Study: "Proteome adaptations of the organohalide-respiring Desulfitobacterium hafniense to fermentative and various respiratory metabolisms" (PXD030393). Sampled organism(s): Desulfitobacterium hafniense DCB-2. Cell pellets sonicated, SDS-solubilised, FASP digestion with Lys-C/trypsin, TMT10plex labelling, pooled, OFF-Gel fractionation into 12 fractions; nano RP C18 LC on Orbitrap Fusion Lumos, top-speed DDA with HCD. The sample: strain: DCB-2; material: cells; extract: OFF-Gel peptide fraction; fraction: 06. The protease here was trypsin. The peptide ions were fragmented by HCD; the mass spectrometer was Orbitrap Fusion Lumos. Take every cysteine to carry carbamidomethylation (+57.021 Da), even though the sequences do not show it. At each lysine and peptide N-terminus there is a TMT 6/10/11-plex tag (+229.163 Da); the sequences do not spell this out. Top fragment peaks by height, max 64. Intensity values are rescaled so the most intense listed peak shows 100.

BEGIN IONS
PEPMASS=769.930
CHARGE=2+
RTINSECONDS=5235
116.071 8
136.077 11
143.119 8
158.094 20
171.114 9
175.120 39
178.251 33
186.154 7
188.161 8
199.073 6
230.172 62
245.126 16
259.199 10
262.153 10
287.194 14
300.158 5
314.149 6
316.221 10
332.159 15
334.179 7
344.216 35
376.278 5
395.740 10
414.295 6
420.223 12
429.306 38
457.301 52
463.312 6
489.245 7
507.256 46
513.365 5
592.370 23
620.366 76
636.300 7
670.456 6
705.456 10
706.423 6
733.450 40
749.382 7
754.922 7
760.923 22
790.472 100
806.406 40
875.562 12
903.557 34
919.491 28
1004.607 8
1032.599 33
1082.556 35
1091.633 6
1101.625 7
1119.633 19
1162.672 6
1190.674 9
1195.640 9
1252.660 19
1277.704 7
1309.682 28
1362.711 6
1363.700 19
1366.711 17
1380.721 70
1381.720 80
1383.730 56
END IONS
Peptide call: GGLYLGLESASSR - 99%
Modified residues: only the fixed ones; Elemental formula: C64[13C]4H112N17[15N]O22; Share of listed intensity explained: 71%; Bonds covered: 12 of 12; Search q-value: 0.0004; Protein: Peptidase M16 domain protein (Dhaf_3667, B8FQZ7); Species: Desulfitobacterium hafniense; Stretches of unproven order: none
Ion assignments: 175.120: y1, 262.153: y2, 420.223: y4, 507.256: y5, 636.300: y6, 749.382: y7, 806.406: y8, 919.491: y9, 1082.556: y10, 1195.640: y11, 1252.660: y12, 287.194: b1, 344.216: b2, 457.301: b3, 620.366: b4, 733.450: b5, 790.472: b6, 903.557: b7, 1032.599: b8, 1119.633: b9, 1190.674: b10, 1277.704: b11, 158.094: y1-NH3, 245.126: y2-NH3, 332.159: y3-NH3, 489.245: y5-H2O, 1101.625: b9-H2O, 259.199: a1, 316.221: a2, 429.306: a3, 592.370: a4, 705.456: a5, 875.562: a7, 1004.607: a8, 1091.633: a9, 1162.672: a10, 760.923: p-H2O++, 143.119: internal-GL-CO, 171.114: internal-GL, 300.158: internal-GLE, 334.179: internal-GLY, 136.077: immonium Y, 230.172: whole tag